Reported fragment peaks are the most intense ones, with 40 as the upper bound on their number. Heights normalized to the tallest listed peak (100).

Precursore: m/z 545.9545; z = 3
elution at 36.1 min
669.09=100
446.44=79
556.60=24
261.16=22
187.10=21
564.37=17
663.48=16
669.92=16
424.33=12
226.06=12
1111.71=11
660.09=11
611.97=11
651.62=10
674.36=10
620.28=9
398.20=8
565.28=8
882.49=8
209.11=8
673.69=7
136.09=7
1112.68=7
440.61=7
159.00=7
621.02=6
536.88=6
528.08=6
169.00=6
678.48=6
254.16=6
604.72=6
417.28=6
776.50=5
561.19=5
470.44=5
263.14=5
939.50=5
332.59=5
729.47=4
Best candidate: EGLPQGDYLVFNRK (99%)
PTMs: none; Formula: C74H114N20O22; Mass error: +0.0 ppm; Explained intensity: 68%; Bonds covered: 9 of 13; Source protein: D-alanine--D-alanine ligase (ddl, B8I590); Position in protein: 156-169
Ion assignments: Imm-Y = 136.09, a2 = 159.00, b2-H2O = 169.00, b2 = 187.10, y3^2+ = 209.11, y5^2+ = 332.59, y3 = 417.28, y11^3+ = 446.44, y7^2+ = 470.44, b10^2+ = 536.88, y9^2+ = 556.60, y4 = 564.37, y4 M+1 = 565.28, y10^2+ = 620.28, y11-H2O^2+ = 660.09, y5 = 663.48, y11^2+ = 669.09, y6 = 776.50, y7 = 939.50, y9 = 1111.71, y9 M+1 = 1112.68

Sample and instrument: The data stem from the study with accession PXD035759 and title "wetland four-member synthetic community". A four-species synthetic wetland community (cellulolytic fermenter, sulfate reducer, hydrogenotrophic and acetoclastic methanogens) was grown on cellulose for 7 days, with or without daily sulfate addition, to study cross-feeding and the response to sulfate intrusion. Sample conditions: organism: Ruminiclostridium cellulolyticum + Desulfovibrio vulgaris + Methanospirillum hungatei + Methanosaeta concilii; strain: H10 + Hildenborough + JF-1 + GP6; material: cells (quad-culture cell pellet); medium: modified VM medium with 10 g/L cellulose. Proteins were subjected to digestion with trypsin. The peptide ions were fragmented by HCD; the mass spectrometer was LTQ Orbitrap Elite. Fragments were measured at unit resolution, so match them within 0.5 m/z.